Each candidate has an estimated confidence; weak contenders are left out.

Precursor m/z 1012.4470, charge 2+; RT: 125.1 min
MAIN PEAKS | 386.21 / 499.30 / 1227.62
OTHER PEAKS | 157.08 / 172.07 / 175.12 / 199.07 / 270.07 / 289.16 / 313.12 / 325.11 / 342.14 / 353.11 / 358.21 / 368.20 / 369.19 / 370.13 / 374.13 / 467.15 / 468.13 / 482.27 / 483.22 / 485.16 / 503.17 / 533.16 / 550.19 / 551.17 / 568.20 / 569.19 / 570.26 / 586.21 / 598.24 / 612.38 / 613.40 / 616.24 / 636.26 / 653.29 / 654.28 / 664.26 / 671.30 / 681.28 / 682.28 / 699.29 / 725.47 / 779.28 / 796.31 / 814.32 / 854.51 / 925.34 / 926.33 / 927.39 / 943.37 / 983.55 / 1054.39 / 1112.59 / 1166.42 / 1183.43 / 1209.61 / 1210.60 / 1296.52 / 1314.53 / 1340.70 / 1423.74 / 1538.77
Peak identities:
y1 +R: 175.12
y2 +N: 289.16
y3 +P: 386.21
y4 +L: 499.30
y5 +I: 612.38
y6 +L: 725.47
y7 +E: 854.51
y8 +E: 983.55
y9 +E: 1112.59
y10 +D: 1227.62
y11 +I: 1340.70
b5: 503.17
y3-H2O: 368.20
y3-NH3: 369.19
y4-NH3: 482.27
y10-H2O: 1209.61
y10-NH3: 1210.60
y12-H3PO4: 1423.74
y13-H3PO4: 1538.77
b2-H2O: 199.07
b4-H2O: 370.13
b5-H2O: 485.16
b6-H3PO4: 586.21
b7-H3PO4: 699.29
b8-H3PO4: 814.32
b9-H3PO4: 943.37
b12-H3PO4: 1314.53
GN internal: 172.07
SGND internal: 374.13
Best match: ESGNDT[+79.9663]IDEEELILPNR
Reliability: 0.85
Competing matches: ES[+79.9663]GNDTIDEEELILPNR (0.15)
Modifications: phosphorylation on T6
Formula: C80H131N22O37P
Precursor error: +0.6 ppm
Explained intensity: 74%
Stretches of unproven order: E1-D5

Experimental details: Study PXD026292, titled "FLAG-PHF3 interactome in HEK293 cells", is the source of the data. Organism(s): Homo sapiens. The study identifies PHF3 as a reader of the phosphorylated RNA polymerase II C-terminal domain and a regulator of transcription and mRNA stability. This dataset maps the PHF3 interactome: FLAG-tagged PHF3 was transiently expressed in HEK293T cells and immunoprecipitated with anti-FLAG beads, with empty-vector immunoprecipitations as controls, across several independent experiments. The sample: strain: HEK293T; material: cells (anti-FLAG immunoprecipitate); time: 48 h after transfection. Enzyme used for proteolysis: trypsin. Run on Q Exactive, fragmented with HCD.